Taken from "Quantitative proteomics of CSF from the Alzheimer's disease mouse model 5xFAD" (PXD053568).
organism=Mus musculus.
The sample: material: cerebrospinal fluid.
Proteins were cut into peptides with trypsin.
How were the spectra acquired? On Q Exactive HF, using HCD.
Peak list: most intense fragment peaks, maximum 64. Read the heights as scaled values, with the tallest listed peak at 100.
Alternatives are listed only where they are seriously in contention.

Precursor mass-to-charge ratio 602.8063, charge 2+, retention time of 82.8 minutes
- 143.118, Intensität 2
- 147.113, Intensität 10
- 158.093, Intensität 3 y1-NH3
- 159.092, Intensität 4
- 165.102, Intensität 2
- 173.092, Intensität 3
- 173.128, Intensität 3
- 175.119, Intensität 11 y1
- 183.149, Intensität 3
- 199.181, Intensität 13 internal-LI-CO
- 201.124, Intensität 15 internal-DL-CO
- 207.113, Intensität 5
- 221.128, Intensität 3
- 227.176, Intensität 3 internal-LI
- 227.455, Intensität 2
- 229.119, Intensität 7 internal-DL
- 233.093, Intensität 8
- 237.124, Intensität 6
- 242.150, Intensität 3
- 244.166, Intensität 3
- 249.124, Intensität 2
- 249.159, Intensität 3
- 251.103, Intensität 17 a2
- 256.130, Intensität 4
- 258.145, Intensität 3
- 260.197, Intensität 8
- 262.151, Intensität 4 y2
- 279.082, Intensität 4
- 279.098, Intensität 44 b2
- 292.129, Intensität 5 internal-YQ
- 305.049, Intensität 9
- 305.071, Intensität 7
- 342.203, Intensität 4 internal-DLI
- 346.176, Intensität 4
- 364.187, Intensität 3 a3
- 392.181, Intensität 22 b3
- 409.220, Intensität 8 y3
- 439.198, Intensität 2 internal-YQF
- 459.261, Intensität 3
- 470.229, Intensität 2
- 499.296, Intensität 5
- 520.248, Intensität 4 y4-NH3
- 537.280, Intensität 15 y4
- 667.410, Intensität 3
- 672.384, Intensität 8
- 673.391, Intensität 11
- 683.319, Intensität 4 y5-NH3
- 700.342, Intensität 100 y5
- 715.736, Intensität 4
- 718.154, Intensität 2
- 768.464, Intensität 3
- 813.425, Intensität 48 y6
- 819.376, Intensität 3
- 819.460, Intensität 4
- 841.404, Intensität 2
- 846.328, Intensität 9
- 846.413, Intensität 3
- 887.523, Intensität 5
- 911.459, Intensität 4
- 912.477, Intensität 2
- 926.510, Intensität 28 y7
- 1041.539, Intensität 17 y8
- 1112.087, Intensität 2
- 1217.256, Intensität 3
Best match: YDLIYQFSR (0.99)
Modifications: none; Formula: C57H81N13O16; Monoisotopic mass: 1203.5924 Da; Mass error: +4.7 ppm; Bond coverage: 8 of 8; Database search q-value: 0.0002; From protein: Complement component C6 (C6, E9Q6D8); Organism: Mus musculus; Order taken from the database: none